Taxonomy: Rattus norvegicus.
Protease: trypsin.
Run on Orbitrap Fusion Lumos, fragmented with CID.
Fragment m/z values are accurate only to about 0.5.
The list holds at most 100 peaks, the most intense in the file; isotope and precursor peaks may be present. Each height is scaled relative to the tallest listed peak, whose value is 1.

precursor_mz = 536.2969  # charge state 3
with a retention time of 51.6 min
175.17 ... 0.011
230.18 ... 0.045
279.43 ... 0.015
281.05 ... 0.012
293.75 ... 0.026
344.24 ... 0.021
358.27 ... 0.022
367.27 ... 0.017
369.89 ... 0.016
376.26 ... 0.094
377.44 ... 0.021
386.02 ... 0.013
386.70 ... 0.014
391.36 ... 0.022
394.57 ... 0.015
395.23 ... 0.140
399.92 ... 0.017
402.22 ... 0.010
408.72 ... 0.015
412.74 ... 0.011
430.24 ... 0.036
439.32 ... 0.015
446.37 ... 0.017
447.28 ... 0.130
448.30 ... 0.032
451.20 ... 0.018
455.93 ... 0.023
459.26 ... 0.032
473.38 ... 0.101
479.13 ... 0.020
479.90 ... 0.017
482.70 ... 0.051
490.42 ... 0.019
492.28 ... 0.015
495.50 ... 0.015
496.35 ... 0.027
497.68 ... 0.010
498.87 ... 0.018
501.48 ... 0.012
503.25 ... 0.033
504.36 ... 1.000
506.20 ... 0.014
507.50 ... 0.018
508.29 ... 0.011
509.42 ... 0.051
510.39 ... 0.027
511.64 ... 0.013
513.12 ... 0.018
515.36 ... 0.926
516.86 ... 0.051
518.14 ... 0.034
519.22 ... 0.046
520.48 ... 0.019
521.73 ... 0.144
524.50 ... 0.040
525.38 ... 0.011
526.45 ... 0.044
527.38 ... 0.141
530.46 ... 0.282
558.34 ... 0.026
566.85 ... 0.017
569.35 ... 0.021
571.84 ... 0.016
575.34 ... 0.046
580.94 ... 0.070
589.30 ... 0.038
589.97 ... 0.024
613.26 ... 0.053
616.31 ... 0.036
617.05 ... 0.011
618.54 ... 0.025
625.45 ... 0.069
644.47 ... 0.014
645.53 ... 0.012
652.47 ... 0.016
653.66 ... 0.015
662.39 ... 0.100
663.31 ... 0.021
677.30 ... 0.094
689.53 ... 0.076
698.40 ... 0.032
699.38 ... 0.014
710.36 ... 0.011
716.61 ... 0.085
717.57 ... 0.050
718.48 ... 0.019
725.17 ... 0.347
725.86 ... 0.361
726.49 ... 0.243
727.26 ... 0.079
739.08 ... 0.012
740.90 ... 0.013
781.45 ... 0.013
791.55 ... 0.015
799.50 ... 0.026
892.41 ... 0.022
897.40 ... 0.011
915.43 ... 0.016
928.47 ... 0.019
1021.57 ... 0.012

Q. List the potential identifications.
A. [TMT6plex]-AERETESQAK[TMT6plex] [0.99]

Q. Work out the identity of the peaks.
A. 376.26 y1, 447.28 y2, 575.34 y3, 662.39 y4, 892.41 y6, 589.30 y8++, 473.38 b6++, 516.86 b7++, 616.31 b9++, 569.35 b3-NH3, 698.40 b4-NH3, 530.46 parent-H2O+++, 377.44 y1 isotope, 448.30 y2 isotope, 663.31 y4 isotope, 699.38 b4-NH3 isotope

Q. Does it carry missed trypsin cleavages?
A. 1, C-terminal to R3.

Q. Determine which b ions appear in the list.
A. b6, b7 and b9.

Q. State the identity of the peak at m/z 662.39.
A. The peak at m/z 662.39 comes from y4, that is, the last 4 residues (SQAK), charge 1+.